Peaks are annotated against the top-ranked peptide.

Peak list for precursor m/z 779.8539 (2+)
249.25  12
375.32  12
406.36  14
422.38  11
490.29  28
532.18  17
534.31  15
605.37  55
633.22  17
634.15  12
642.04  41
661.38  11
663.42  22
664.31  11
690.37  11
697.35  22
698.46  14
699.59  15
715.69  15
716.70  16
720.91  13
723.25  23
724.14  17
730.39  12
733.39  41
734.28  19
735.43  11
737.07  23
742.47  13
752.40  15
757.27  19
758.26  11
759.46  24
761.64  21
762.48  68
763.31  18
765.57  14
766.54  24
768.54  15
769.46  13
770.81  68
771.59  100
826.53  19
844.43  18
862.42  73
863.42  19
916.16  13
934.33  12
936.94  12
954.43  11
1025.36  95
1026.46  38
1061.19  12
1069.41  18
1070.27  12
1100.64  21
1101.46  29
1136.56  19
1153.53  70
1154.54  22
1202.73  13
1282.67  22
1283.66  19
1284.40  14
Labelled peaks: 375.32 y(3); 490.29 y(4); 605.37 y(5); 733.39 y(6); 862.42 y(7); 1025.36 y(8); 1153.53 y(9); 1282.67 y(10); 642.04 y(10)++; 406.36 b(3); 534.31 b(4); 697.35 b(5); 826.53 b(6); 954.43 b(7); 1069.41 b(8); 844.43 y(7)-H2O; 1136.56 y(9)-NH3; 249.25 a(2); 770.81 precursor-H2O++; 734.28 y(6) isotope; 863.42 y(7) isotope; 1026.46 y(8) isotope; 1070.27 b(8) isotope; 1154.54 y(9) isotope; 1283.66 y(10) isotope
Match: LYEQYEQDDSIR
Probability correct: 99%
Not ruled out: -
Molecular formula: C67H99N17O26
Theoretical neutral mass: 1557.6947 Da
Precursor error: -0.9 ppm
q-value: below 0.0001

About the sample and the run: Species in the dataset: Bathymodiolus thermophilus and Bathymodiolus azoricus. Sample details: material: gill tissue. The protease here was trypsin. Fragment masses are of low resolution, good to about 0.5 m/z.